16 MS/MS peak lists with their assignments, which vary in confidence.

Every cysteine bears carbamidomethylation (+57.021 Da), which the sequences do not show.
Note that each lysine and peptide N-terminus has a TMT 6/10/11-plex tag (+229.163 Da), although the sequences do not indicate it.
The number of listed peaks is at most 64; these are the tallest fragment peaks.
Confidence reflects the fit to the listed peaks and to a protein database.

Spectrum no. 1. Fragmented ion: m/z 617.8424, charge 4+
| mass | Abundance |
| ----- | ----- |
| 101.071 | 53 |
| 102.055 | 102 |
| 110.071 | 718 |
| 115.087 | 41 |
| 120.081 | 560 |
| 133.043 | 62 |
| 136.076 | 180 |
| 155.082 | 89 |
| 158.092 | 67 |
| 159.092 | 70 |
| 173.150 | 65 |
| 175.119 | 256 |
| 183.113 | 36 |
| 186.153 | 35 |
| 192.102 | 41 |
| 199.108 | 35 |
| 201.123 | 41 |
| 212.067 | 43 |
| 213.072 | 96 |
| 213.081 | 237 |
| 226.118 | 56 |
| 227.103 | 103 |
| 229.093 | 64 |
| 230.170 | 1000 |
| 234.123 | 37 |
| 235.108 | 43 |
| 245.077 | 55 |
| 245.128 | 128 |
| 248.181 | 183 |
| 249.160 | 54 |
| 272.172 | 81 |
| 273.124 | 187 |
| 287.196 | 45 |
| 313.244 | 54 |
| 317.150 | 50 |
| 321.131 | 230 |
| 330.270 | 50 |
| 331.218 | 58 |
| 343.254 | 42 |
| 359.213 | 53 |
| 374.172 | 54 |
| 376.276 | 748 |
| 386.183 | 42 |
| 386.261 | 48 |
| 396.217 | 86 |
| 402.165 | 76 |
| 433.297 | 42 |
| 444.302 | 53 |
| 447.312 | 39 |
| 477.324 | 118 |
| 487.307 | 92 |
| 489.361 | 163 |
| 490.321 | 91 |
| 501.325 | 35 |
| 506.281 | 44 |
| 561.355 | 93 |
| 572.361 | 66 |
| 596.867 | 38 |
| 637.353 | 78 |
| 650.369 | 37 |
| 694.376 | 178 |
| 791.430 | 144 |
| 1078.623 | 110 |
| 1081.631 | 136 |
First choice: no confident match

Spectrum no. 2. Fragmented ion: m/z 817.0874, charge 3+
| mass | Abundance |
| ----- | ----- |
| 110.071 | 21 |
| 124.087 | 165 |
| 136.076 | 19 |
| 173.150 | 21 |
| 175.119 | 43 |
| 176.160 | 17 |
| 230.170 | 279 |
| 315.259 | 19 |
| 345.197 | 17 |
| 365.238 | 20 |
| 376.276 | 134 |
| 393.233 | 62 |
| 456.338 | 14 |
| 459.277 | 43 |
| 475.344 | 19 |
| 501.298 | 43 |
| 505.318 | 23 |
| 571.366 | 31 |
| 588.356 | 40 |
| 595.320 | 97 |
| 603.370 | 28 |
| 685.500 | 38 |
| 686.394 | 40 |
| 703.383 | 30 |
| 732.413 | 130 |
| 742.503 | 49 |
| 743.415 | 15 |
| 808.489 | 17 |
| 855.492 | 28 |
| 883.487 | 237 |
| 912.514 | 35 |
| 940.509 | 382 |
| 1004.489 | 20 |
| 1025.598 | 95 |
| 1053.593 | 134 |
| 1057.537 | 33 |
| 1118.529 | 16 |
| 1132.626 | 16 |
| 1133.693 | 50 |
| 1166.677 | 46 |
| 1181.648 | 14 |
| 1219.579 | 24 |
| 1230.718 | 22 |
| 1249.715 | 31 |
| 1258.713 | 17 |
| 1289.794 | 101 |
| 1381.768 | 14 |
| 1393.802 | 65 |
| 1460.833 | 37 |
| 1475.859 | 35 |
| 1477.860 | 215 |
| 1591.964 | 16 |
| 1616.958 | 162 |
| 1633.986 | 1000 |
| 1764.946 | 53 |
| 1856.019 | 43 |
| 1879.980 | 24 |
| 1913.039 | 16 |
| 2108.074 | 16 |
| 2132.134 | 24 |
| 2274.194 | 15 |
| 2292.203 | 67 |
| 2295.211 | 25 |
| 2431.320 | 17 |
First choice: no reliable match

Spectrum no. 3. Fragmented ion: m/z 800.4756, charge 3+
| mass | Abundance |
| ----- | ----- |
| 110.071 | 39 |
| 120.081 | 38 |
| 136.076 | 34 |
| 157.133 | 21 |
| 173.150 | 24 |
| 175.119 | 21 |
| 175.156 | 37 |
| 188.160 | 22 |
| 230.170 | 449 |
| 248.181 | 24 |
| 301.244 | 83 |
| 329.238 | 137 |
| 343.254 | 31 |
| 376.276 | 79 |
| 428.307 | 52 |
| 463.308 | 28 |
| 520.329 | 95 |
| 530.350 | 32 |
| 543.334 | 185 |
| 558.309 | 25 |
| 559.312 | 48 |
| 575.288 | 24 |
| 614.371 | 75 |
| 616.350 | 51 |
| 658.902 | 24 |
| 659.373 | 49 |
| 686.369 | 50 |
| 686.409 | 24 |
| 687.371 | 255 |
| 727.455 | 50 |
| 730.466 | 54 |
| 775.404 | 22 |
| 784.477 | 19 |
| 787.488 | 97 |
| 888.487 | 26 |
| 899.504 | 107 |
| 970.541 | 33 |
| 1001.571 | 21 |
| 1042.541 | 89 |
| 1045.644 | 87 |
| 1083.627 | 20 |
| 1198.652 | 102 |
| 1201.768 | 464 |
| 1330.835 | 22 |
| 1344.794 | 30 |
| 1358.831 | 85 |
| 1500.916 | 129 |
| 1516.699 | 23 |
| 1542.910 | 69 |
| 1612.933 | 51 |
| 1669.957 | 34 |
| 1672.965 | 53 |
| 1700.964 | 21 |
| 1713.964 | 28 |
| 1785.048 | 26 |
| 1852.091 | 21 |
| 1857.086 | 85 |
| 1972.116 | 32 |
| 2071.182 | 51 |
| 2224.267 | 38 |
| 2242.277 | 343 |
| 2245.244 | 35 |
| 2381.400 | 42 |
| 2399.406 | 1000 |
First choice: not identified

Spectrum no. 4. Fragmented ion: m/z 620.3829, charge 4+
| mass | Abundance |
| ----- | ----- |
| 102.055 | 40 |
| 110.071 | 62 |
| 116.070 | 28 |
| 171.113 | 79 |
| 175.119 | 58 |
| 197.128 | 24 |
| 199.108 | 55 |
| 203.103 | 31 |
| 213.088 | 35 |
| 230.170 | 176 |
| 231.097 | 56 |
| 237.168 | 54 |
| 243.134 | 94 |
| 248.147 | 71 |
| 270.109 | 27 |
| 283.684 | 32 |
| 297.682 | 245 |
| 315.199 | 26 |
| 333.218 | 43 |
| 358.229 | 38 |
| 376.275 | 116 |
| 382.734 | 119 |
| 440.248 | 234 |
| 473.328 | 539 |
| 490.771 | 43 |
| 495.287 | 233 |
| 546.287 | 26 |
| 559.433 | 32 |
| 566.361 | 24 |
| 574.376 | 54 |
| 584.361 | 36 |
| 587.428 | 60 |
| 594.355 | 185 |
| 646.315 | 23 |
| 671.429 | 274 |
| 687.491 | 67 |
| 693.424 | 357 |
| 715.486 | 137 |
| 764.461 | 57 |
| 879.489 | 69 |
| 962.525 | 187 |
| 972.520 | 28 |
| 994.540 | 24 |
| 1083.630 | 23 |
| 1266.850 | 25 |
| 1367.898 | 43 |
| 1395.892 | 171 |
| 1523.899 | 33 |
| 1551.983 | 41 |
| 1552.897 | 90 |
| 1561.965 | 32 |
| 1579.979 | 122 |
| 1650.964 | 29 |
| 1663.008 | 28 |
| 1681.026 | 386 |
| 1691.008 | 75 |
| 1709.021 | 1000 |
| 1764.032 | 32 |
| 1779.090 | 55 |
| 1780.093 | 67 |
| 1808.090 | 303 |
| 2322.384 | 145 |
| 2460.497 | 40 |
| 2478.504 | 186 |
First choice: QLERLASHIKELEPK
Posterior probability: 50%
Other possibilities: something unlisted - 50%
Ion assignments:
m/z 376.275: y1
m/z 473.328: y2
m/z 237.168: y2²⁺
m/z 358.229: b1
m/z 584.361: y3-H2O
m/z 2478.504: parent
m/z 102.055: imm(E)
m/z 110.071: imm(H)
m/z 230.170: intact tag

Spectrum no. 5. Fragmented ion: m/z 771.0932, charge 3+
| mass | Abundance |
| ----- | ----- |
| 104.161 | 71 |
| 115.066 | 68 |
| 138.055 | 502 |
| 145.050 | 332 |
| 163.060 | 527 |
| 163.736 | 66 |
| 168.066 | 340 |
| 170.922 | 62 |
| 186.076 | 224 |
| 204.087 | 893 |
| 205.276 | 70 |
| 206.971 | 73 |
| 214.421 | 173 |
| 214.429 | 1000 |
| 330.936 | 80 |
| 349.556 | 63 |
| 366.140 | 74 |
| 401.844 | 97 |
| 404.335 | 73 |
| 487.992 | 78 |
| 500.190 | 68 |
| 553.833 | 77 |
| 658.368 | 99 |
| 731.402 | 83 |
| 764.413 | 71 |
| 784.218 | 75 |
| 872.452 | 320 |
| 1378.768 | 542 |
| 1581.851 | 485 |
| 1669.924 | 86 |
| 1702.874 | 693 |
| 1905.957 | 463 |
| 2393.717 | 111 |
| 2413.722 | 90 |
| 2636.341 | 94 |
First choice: no reliable match

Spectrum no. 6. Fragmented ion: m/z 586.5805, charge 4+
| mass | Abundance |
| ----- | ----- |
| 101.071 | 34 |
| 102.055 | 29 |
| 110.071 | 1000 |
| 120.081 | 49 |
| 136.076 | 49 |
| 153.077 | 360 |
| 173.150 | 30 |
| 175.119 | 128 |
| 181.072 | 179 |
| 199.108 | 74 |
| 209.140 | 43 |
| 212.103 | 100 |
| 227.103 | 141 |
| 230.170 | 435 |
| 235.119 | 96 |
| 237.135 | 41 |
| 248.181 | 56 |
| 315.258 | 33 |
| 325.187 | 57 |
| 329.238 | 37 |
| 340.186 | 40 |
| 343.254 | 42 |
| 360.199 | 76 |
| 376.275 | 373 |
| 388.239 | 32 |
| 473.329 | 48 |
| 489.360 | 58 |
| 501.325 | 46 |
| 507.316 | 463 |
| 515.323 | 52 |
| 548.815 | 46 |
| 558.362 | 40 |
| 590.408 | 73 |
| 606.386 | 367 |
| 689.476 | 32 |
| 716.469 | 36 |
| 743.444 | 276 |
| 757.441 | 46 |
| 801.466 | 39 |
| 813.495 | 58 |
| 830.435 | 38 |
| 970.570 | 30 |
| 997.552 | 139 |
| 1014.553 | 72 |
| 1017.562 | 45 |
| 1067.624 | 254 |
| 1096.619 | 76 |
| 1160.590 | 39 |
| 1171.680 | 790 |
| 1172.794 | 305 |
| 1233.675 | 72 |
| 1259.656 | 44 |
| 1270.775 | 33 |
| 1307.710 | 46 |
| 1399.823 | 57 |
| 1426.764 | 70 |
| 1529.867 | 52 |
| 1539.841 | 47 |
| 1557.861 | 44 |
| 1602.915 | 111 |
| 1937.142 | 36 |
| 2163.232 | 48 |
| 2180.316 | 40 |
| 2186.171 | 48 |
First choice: none found

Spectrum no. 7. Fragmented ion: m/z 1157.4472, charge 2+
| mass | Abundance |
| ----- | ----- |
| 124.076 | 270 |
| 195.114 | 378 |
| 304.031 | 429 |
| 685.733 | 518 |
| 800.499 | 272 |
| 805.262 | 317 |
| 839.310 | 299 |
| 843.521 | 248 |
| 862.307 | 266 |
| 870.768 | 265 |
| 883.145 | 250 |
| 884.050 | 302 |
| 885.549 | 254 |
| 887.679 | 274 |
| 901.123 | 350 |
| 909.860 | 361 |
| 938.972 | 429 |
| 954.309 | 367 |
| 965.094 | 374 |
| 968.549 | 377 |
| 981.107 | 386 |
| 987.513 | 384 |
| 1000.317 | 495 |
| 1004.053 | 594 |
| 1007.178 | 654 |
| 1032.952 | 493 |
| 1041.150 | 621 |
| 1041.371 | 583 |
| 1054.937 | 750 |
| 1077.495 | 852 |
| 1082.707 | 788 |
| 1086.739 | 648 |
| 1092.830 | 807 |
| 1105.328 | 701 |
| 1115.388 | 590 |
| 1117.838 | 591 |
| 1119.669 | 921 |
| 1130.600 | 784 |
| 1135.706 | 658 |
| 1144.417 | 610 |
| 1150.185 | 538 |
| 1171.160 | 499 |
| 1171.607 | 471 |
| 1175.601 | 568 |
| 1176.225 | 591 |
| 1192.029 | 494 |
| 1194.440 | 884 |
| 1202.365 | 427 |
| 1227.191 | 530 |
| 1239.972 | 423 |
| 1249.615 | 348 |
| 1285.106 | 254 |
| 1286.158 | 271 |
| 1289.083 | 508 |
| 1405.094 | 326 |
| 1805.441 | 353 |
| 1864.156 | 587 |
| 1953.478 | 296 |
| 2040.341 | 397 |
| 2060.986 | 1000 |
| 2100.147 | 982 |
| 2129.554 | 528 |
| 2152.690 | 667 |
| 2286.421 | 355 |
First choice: no confident match

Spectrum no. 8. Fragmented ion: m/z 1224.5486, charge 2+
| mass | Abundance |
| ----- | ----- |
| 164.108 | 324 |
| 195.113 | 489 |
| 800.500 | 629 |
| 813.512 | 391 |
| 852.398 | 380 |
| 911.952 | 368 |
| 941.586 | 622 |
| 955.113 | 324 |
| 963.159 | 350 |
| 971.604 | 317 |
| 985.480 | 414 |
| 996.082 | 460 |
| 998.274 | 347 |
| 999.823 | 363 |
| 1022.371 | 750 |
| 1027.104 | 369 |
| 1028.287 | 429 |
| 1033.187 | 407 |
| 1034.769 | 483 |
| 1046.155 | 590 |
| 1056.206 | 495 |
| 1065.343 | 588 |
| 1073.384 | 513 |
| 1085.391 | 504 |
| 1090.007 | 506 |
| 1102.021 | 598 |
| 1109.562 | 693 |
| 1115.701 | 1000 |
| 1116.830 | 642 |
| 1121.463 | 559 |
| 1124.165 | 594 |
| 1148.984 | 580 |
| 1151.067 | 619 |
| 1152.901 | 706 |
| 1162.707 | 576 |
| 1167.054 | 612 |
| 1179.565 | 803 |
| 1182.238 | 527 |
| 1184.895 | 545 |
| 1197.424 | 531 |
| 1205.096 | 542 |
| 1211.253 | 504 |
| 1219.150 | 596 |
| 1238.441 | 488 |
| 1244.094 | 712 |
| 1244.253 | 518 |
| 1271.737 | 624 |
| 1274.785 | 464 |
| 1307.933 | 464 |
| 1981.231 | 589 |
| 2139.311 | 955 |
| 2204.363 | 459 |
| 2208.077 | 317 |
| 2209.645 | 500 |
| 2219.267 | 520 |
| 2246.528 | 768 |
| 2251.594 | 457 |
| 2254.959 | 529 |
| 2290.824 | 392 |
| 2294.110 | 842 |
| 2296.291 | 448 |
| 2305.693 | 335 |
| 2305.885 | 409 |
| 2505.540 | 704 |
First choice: unidentified

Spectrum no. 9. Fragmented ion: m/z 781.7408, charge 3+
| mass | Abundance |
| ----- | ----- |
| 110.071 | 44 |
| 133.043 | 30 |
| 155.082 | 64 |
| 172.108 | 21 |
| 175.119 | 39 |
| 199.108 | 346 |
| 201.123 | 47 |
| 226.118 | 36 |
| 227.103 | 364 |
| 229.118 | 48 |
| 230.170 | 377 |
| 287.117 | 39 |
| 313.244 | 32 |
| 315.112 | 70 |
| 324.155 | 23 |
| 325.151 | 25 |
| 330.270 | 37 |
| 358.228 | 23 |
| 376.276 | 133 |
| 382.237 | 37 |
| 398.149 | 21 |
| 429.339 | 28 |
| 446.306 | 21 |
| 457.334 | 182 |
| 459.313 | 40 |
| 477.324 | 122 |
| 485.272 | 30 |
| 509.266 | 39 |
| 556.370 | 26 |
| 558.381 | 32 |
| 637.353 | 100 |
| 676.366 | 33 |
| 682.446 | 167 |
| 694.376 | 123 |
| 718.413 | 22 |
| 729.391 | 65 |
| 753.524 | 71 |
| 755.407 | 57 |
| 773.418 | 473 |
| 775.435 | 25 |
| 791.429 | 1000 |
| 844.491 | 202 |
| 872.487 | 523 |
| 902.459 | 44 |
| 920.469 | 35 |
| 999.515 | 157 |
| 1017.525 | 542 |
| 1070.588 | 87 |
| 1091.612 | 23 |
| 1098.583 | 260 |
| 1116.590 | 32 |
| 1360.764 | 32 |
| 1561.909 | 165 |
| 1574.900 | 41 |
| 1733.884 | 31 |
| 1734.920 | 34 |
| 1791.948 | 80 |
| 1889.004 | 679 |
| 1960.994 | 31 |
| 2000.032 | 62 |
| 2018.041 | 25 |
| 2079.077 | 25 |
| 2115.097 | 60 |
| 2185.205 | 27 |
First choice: not identified

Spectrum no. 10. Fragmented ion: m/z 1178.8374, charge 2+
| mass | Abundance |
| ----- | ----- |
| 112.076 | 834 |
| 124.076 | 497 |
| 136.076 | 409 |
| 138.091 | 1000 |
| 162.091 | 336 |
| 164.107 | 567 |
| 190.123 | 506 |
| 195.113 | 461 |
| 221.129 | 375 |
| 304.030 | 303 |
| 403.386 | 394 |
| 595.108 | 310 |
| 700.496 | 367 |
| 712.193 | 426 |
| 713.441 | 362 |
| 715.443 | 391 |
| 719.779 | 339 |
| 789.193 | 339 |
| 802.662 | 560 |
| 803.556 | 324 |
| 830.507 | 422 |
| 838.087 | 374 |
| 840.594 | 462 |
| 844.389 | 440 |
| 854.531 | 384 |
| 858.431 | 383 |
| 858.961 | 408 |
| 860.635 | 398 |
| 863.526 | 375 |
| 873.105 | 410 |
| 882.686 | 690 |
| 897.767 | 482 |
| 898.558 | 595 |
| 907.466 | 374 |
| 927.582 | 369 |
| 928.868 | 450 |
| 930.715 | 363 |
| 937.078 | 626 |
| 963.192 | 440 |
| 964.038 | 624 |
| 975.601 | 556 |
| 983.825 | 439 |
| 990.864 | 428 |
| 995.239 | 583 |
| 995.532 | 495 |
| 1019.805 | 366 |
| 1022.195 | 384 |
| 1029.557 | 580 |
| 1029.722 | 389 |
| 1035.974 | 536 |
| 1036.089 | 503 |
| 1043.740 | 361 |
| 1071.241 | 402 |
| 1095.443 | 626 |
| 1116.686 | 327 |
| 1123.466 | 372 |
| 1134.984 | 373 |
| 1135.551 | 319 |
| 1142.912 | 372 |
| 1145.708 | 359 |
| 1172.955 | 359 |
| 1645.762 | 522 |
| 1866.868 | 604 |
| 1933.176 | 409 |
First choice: none found

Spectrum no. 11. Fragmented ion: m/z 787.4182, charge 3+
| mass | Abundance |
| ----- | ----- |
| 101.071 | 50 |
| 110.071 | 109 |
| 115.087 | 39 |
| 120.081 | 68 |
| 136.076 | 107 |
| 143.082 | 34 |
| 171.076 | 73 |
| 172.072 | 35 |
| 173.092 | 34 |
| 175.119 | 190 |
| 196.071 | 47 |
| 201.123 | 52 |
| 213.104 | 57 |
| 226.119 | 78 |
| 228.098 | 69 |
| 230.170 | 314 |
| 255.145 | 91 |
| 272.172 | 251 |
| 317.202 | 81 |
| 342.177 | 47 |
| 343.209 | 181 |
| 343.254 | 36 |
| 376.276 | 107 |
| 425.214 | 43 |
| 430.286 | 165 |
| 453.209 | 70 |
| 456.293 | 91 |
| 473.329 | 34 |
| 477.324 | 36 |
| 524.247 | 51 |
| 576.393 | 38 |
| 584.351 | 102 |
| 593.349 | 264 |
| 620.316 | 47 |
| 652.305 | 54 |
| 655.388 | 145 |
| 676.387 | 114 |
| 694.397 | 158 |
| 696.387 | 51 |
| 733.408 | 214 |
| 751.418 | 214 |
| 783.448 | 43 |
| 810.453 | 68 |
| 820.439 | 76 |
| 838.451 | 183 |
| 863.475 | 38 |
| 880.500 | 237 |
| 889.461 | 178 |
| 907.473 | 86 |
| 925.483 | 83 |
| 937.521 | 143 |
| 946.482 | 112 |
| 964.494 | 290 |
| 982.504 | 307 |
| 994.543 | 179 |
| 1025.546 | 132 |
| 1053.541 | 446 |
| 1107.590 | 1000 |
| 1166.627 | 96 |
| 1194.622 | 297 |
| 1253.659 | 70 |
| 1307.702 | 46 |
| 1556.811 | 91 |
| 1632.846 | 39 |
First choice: not identified

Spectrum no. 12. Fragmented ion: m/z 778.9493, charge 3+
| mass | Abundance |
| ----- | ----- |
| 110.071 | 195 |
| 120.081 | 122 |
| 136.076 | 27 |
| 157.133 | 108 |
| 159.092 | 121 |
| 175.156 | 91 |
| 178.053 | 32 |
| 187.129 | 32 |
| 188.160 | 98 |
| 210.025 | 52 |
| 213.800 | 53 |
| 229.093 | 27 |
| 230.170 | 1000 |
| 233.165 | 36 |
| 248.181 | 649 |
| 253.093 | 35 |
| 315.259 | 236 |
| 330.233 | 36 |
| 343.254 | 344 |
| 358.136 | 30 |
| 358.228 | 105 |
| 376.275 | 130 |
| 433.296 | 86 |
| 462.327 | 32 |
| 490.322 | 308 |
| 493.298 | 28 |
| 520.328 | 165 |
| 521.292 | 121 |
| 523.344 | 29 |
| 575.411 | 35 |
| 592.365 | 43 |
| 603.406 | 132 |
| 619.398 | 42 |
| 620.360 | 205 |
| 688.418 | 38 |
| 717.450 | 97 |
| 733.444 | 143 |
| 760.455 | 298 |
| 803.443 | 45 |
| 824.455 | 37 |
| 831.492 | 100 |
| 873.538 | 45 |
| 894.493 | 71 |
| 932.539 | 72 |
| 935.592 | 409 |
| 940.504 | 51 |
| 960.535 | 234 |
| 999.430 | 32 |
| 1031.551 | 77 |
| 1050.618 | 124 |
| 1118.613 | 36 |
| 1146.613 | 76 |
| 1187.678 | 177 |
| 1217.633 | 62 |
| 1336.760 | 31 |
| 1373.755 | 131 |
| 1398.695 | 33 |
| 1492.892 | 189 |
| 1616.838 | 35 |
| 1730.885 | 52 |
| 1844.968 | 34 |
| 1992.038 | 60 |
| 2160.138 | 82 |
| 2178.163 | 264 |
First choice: unidentified

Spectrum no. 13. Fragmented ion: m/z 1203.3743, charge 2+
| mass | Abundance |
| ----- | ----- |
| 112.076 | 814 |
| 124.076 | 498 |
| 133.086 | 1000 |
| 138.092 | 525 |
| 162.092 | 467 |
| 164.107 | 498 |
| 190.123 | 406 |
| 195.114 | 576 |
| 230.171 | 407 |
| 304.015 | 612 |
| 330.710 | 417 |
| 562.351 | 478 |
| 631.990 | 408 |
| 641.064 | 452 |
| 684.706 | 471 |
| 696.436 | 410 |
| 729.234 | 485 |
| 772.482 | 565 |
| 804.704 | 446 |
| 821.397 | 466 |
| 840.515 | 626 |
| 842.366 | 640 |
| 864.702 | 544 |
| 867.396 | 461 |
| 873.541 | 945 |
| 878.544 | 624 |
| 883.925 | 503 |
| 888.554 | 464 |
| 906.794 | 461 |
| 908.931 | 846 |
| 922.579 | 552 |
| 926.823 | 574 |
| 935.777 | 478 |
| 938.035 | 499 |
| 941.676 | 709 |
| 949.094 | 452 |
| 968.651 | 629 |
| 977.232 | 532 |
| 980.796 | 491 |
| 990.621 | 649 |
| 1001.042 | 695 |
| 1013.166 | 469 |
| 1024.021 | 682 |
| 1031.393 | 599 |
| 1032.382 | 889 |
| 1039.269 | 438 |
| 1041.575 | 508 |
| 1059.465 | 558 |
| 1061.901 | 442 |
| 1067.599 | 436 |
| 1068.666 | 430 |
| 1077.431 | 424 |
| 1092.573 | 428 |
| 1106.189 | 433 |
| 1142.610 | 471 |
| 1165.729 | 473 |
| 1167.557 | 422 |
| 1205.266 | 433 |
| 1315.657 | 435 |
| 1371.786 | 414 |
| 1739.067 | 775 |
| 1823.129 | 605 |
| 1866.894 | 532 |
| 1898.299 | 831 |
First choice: no confident match

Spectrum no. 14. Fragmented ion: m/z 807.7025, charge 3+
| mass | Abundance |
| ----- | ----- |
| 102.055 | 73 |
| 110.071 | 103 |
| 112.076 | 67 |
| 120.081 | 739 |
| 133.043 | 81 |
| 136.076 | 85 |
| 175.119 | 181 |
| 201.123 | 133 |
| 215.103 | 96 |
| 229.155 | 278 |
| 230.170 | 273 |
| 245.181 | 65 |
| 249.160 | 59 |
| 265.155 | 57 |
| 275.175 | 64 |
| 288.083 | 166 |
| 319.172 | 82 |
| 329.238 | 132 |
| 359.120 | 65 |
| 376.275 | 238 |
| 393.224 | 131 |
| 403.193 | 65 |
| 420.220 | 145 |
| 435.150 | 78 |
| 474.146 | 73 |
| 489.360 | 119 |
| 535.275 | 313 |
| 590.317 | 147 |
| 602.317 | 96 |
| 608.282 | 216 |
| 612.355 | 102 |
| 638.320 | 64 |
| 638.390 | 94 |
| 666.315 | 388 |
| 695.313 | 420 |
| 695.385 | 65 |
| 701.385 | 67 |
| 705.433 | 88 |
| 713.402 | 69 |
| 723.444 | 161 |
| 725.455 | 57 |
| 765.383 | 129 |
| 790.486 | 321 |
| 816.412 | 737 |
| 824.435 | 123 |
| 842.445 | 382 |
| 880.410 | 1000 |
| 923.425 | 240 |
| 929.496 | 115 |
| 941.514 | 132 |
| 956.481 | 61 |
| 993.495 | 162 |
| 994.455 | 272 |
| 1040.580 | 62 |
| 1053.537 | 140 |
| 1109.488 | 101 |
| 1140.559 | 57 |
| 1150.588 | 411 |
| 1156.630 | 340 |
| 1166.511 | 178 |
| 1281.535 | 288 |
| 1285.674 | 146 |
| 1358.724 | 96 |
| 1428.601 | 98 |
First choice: unknown

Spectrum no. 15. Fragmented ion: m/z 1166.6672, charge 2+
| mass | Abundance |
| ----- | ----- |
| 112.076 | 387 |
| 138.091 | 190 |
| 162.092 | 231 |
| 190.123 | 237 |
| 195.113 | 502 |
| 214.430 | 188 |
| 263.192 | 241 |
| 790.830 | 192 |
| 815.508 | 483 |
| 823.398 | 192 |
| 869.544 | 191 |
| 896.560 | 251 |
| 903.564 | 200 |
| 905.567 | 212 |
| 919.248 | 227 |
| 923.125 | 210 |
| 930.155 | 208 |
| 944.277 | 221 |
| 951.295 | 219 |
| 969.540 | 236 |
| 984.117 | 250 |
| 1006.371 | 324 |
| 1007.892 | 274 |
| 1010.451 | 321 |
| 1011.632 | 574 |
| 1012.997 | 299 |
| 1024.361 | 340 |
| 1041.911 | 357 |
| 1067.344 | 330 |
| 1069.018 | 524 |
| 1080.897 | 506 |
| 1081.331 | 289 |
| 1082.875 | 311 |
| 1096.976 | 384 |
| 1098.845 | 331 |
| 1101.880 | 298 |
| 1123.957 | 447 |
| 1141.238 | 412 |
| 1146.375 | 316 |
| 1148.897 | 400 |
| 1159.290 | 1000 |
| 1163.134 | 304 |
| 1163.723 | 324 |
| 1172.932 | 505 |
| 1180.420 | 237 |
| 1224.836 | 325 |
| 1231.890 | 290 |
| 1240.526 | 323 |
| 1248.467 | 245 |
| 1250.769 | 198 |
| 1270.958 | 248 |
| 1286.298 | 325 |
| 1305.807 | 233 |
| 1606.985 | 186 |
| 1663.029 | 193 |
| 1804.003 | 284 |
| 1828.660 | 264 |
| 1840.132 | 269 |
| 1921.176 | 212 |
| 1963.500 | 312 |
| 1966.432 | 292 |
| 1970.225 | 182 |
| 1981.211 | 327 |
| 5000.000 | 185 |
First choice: none found

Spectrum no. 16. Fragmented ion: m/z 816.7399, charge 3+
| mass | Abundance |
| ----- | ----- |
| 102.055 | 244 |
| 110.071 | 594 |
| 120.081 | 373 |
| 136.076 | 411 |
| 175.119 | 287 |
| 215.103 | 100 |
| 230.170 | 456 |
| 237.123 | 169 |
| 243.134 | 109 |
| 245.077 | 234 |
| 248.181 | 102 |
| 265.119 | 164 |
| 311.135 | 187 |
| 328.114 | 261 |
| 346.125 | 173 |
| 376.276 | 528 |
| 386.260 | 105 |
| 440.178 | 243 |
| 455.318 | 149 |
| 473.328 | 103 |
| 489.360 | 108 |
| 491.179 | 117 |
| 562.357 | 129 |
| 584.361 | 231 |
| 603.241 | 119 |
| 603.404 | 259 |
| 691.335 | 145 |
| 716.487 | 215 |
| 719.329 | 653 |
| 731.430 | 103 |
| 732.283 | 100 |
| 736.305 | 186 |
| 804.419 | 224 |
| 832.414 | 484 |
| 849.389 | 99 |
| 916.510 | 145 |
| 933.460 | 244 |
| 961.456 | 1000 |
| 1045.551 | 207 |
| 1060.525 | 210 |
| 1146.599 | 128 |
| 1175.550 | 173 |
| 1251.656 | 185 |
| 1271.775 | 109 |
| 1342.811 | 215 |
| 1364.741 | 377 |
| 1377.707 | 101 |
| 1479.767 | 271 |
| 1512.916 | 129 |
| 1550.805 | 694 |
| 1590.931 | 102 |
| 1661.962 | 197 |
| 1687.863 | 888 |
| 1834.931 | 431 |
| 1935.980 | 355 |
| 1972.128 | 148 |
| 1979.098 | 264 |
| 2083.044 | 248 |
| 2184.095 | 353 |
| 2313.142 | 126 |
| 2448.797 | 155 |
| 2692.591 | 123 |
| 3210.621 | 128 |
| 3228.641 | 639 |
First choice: no confident match

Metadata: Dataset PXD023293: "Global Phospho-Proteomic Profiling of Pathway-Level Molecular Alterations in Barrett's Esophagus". The sample is from Homo sapiens. Protease: trypsin. What were the spectra measured on? Q Exactive HF-X. The software merged each recognised isotope cluster into one peak at charge 1.